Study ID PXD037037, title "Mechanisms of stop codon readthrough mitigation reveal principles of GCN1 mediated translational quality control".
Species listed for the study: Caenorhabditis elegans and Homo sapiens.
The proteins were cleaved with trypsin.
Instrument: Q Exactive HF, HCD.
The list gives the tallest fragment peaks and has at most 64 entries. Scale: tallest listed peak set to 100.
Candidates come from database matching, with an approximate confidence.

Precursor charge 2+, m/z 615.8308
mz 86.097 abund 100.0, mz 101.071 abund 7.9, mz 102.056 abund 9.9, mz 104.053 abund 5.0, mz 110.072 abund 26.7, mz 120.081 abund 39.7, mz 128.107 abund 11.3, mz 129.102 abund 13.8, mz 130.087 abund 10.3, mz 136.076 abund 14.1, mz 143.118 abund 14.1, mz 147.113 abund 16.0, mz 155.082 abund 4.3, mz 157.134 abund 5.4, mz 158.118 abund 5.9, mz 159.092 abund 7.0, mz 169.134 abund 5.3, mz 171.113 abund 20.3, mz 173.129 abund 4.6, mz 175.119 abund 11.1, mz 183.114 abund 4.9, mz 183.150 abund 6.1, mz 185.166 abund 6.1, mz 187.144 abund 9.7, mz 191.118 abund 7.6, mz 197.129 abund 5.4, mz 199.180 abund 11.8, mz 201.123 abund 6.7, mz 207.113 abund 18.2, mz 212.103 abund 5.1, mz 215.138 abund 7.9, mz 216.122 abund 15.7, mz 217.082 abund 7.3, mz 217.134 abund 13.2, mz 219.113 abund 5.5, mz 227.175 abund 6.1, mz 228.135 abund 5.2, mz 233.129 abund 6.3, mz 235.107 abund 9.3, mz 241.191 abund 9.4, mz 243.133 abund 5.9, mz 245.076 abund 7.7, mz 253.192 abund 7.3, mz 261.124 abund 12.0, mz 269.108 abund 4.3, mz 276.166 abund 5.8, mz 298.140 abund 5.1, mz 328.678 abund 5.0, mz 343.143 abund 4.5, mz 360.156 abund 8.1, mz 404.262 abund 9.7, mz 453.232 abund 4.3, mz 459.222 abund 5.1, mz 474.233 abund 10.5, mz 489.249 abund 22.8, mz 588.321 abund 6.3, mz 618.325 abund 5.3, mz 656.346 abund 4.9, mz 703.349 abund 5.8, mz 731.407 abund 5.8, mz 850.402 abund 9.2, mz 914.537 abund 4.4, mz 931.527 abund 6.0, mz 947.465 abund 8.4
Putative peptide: AVIPFDVPNMK
Reliability: secure, 99%
Not ruled out: none
Molecular formula: C57H91N13O15S
Calculated mass: 1229.6478 Da
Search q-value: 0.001
Species: Caenorhabditis elegans
Labelled peaks: 86.097 (L/I immonium) | 120.081 (F immonium) | 489.249 (y4) | 171.113 (b2) | 147.113 (y1) | 143.118 (a2) | 129.102 (y1-H2O) | 261.124 (y2-NH3) | 474.233 (y8^2) | 130.087 (y1-NH3) | 850.402 (y7) | 947.465 (y8) | 360.156 (internal-PFD) | 588.321 (y5) | 703.349 (y6) | 197.129 (internal-VP) | 169.134 (internal-VP-CO) | 459.222 (internal-PFDV) | 212.103 (internal-PN) | 104.053 (M immonium) | 343.143 (internal-PNM)